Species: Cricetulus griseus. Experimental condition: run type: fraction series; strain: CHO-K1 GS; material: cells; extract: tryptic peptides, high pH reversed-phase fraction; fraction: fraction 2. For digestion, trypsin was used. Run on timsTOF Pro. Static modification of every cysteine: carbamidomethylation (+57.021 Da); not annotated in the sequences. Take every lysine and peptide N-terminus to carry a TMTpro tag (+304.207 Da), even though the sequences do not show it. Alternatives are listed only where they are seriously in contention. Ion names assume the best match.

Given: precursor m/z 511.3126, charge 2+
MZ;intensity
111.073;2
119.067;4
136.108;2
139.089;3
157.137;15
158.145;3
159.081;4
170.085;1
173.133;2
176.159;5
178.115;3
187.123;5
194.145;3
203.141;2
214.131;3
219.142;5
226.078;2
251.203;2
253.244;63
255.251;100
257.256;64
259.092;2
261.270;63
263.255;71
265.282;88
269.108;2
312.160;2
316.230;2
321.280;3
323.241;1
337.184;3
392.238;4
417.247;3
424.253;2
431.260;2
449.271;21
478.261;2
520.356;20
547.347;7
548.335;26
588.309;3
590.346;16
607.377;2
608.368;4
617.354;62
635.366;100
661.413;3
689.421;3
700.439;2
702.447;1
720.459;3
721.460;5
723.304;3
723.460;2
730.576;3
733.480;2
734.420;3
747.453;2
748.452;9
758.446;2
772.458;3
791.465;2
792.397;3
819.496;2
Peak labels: {"203.141": "y2 +AL", "449.271": "b2 +SG", "548.335": "b3 +V", "635.366": "b4 +S", "748.452": "b5 +L", "819.496": "b6 +A", "431.260": "b2-H2O", "617.354": "b4-H2O", "607.377": "a4", "720.459": "a5"}
Best hit: SGVSLAAL
ID confidence: 95%
Modifications: only the fixed ones | Theoretical neutral mass: 1020.6140 Da | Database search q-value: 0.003 | Observed mass: 1020.611 Da | Cleavage: one end was not made by the enzyme | Order not shown by the fragments: S1-G2, A7-L8